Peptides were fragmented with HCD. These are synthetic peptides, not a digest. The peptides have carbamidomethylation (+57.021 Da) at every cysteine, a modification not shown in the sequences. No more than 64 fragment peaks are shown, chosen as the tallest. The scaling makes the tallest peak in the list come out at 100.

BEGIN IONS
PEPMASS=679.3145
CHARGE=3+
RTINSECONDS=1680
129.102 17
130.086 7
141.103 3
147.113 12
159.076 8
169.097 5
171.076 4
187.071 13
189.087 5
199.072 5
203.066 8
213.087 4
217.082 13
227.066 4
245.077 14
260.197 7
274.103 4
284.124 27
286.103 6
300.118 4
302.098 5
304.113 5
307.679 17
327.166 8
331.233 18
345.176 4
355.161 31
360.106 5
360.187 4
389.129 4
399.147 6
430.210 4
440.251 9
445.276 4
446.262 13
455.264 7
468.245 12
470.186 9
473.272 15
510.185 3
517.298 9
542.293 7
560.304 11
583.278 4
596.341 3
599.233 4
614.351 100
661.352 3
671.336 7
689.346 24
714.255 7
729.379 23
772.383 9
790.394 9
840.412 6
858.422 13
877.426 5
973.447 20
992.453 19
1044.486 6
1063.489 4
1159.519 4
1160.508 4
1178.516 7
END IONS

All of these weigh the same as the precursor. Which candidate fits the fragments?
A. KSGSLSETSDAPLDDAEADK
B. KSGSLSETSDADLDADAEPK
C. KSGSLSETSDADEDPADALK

Candidate C, KSGSLSETSDADEDPADALK. The b and y ion matches total 13 for A, 15 for B and 22 for C.

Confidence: 99%
Identified fragments:
129.102  y1-H2O+
130.086  y1-NH3+
141.103  int PA-CO
147.113  y1+
159.076  int DA-CO
169.097  int PA
171.076  int TS-H2O
187.071  int DA
189.087  int TS
199.072  int SE-H2O
203.066  int SD
213.087  int DP
217.082  int SE
227.066  int DE-H2O
245.077  int DE
260.197  y2+
274.103  int SDA
284.124  int DPA
286.103  int TSD-H2O
302.098  int DAD
304.113  int TSD
307.679  y6++
331.233  y3+
345.176  b7++
355.161  int PADA
360.106  int DED
360.187  b4+
389.129  int SDAD
430.210  b9-H2O++
445.276  a5+
446.262  y4+
455.264  b5-H2O+
468.245  int PADAL
473.272  b5+
517.298  y5+
542.293  b6-H2O+
560.304  b6+
596.341  y6-H2O+
614.351  y6+
661.352  a7+
671.336  b7-H2O+
689.346  b7+
729.379  y7+
772.383  b8-H2O+
790.394  b8+
840.412  y8-H2O+
858.422  y8+
877.426  b9+
973.447  y9+
992.453  b10+
1044.486  y10+
1063.489  b11+
1159.519  y11+
1160.508  b12-H2O+
1178.516  b12+